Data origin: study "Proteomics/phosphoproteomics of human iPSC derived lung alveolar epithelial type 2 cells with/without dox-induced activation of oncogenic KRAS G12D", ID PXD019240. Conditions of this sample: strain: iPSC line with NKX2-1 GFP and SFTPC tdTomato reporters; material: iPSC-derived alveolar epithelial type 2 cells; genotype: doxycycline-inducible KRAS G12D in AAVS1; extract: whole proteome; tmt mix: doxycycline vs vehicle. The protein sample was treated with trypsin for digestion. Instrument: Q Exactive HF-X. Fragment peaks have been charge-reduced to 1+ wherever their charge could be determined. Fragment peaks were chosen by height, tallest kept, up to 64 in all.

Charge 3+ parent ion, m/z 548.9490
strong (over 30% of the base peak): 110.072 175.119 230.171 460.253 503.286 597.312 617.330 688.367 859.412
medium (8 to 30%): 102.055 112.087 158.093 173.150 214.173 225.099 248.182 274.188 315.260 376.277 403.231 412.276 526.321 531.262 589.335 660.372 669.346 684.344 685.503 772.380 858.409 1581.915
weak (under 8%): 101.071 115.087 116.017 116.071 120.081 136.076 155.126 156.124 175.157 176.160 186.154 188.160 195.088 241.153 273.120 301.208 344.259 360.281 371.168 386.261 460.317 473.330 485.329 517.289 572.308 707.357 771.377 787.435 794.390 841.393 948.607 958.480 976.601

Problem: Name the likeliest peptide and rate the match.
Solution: [TMT6plex]-IC[Carbamidomethyl]NAVSSSHGLDR (confidence 0.99)

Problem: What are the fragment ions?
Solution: imm. H = 110.072, imm. R-NH3 = 112.087, y1-NH3 = 158.093, y1 = 175.119, internal HG = 195.088, internal SH = 225.099, tag ion = 230.171, y2-NH3 = 273.120, a1 = 315.260, y3 = 403.231, y4 = 460.253, b2 = 503.286, a3 = 589.335, y5 = 597.312, b3 = 617.330, a4 = 660.372, b11-H2O 2+ = 669.346, y6 = 684.344, b4 = 688.367, y7 = 771.377, b5 = 787.435, y8 = 858.409

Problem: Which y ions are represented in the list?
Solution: y1, y3, y4, y5, y6, y7 and y8.

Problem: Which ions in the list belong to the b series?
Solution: b2, b3, b4 and b5.

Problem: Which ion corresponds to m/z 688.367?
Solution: You are looking at b4 at m/z 688.367, which corresponds to the first 4 residues (ICNA), charge 1+.